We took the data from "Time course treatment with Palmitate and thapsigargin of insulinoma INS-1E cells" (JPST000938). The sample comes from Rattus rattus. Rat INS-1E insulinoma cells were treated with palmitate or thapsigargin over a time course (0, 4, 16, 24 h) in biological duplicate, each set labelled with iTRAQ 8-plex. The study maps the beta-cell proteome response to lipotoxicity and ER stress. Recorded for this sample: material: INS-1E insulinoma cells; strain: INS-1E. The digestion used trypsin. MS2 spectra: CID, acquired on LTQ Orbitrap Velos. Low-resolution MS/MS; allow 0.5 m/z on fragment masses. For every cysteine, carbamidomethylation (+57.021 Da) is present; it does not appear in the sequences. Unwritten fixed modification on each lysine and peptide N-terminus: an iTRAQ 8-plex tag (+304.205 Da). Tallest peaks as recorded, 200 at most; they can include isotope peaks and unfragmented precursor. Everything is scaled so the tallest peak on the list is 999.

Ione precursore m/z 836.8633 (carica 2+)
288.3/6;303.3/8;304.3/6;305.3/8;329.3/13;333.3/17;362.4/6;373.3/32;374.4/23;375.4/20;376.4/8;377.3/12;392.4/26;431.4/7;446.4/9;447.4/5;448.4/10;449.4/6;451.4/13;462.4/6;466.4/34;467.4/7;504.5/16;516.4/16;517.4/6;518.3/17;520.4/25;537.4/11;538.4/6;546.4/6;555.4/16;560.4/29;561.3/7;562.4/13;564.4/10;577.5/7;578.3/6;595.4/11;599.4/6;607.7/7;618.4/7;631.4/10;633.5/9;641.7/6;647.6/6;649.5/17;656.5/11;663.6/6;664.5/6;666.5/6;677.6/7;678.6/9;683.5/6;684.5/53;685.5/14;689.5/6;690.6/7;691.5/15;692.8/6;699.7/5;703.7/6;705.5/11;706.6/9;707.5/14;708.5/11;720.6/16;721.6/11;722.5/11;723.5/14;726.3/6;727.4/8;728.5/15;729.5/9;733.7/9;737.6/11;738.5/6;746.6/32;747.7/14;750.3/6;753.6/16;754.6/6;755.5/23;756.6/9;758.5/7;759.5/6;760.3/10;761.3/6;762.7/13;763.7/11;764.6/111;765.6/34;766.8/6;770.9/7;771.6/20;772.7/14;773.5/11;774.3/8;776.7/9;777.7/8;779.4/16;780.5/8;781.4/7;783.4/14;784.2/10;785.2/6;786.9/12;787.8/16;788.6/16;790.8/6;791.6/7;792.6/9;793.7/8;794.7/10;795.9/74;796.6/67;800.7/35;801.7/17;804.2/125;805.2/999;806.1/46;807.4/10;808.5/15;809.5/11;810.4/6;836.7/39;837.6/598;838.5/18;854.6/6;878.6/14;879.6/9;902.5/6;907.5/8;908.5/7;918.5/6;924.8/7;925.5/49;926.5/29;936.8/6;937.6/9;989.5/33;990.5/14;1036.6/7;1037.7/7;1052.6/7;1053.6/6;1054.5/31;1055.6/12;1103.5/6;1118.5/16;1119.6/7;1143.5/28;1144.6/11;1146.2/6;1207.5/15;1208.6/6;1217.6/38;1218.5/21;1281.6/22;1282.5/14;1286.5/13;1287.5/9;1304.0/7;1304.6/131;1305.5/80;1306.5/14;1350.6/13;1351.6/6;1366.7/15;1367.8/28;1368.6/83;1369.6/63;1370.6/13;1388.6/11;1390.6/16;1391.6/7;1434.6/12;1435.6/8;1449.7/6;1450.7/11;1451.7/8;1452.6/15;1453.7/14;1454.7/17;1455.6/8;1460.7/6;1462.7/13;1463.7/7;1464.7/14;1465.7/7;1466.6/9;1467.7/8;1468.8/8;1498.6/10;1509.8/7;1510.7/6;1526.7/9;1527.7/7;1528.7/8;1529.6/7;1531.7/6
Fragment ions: y3+ +YQR (466.4), y5+ +CE (755.5), y7+ +SM(+15.99) (989.5), y9+ +YE (1281.6), b1+ +S (392.4), b3+ +YE (684.5), b4+ +S (771.6), y3+ 13C (467.4), b3+ 13C (685.5), y5+ 13C (756.6), y7+ 13C (990.5), y9+ 13C (1282.5)
What it could be:
1. SYESM(+15.99)CEYQR | 0.90
Error: -3.3 ppm
Share of listed intensity explained: 6%
Backbone bonds with an ion: 5 of 9
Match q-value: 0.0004
Protein match: SPARC-related modular calcium binding protein 1 (Smoc1, Q6IE50)
Position in protein: 61-70
Neutral mass: 1671.712 Da
Order not fixed by the main ion series: Y2-E3, C6-E7, Y8-R10